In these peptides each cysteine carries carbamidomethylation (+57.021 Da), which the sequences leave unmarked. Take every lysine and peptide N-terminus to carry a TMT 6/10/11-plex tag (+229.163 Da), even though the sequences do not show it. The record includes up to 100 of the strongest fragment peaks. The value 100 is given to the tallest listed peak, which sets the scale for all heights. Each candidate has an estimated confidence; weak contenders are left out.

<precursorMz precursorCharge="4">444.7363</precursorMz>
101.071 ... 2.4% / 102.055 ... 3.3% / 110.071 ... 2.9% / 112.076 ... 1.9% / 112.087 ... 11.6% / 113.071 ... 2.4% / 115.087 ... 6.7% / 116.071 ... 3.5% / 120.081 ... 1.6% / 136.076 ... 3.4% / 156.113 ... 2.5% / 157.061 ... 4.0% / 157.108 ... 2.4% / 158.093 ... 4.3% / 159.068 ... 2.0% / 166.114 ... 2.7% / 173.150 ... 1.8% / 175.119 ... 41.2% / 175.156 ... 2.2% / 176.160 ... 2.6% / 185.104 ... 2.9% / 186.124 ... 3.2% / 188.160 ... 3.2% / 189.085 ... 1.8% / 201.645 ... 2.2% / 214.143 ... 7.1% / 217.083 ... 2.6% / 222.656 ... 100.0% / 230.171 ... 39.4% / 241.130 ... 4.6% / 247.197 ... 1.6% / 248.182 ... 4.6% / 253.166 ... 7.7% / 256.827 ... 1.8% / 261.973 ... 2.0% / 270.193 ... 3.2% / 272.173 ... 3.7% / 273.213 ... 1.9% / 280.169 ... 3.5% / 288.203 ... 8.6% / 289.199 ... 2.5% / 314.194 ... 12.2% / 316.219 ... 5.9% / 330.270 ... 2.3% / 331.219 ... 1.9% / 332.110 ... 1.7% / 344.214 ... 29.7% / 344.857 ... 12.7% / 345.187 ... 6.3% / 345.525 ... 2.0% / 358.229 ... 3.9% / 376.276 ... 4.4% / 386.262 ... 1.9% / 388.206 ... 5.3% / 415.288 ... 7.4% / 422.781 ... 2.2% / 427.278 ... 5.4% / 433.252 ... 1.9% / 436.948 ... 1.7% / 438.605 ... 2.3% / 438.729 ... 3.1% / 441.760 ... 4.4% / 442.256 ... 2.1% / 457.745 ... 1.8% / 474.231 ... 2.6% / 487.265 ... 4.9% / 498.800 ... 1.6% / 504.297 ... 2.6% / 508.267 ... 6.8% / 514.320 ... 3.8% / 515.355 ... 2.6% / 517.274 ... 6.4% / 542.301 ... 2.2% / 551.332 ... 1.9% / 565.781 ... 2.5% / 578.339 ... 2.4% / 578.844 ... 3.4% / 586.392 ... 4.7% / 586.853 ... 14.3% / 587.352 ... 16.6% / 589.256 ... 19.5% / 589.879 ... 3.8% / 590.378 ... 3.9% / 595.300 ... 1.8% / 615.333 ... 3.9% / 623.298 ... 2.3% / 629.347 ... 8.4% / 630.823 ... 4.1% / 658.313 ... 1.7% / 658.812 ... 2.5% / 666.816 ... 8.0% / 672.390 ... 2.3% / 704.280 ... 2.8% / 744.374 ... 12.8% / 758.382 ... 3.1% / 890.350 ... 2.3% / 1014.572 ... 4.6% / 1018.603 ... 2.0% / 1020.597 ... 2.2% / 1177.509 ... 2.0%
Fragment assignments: 102.055 (immonium E); 112.087 (immonium R-NH3); 157.108 (y1-H2O); 158.093 (y1-NH3); 166.114 (y2++); 175.119 (y1); 214.143 (y3-NH3++); 217.083 (internal-DT); 222.656 (y3++); 230.171 (tag ion); 270.193 (internal-LR); 280.169 (y4++); 314.194 (y2-NH3); 316.219 (a1); 331.219 (y2); 332.110 (internal-DDT); 344.214 (b1); 344.857 (y8+++); 345.187 (internal-TRS); 388.206 (y6++); 415.288 (a2); 427.278 (y3-NH3); 457.745 (y7-NH3++); 474.231 (internal-TRSE); 508.267 (y8-NH3++); 514.320 (b3); 542.301 (y4-NH3); 565.781 (y9-NH3++); 623.298 (y10-NH3++); 629.347 (b4); 658.812 (y11-NH3++); 666.816 (b10++); 744.374 (b5); 758.382 (y6-NH3)
Best match: NVADDTRSEDLRR - 99%
Modified residues: only the fixed ones; Calculated monoisotopic mass: 1774.9125 Da; Precursor error: +2.0 ppm; Matched intensity: 60%; Backbone bonds with an ion: 9 of 12; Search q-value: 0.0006; Neutral mass: 1774.916 Da; Stretches of unproven order: V2-A3, T6-R7, S8-E9

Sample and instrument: The specimen is from Mus musculus. The study asks how a stem-loop in the 5' UTR of mouse Hoxa9 mRNA recruits ribosomes through rRNA expansion segment ES9S. RNA-protein complexes were pulled down with 4xS1m-aptamer fusion RNAs (Hoxa9 elements P3 and P4 in C3H/10T1/2 cell lysate; Hoxa9 IRES180 and an unrelated viral IRES in E11.5 embryo lysate) against an aptamer-only control, and quantified by TMT 6plex. Experimental condition: strain: C3H/10T1/2; material: cell lysate; extract: 4xS1m aptamer RNA pulldown, RNase A eluate. Protein cleavage by trypsin. Mass spectrometer: LTQ Orbitrap Elite. Fragmentation method: HCD.